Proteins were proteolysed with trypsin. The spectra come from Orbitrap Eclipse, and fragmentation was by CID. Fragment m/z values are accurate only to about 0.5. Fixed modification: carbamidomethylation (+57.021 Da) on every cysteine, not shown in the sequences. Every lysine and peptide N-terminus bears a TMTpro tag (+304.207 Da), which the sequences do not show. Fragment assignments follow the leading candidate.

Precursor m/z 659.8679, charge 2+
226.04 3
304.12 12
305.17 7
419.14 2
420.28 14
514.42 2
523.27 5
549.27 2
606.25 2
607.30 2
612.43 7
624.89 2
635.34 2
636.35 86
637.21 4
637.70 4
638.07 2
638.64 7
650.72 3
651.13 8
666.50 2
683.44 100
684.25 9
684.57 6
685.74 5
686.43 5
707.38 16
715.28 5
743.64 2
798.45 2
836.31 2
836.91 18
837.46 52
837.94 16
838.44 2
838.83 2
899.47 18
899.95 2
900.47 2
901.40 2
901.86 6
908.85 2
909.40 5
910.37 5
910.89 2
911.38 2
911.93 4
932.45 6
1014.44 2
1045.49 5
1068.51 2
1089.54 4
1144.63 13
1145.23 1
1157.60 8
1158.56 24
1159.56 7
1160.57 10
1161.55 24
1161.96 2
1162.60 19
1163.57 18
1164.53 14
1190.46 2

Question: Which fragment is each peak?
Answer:
mz,ion
420.28,b1
612.43,y5
636.35,b3
637.21,b3 iso1
683.44,y6
684.25,y6 iso1
707.38,b4
798.45,y7
899.47,y8
932.45,b6
1045.49,b7
1144.63,b8

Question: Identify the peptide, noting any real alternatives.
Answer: DTDAPQLVR, firm

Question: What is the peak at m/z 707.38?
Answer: The ion at m/z 707.38 is b4, corresponding to the first 4 residues (DTDA), charge 1+.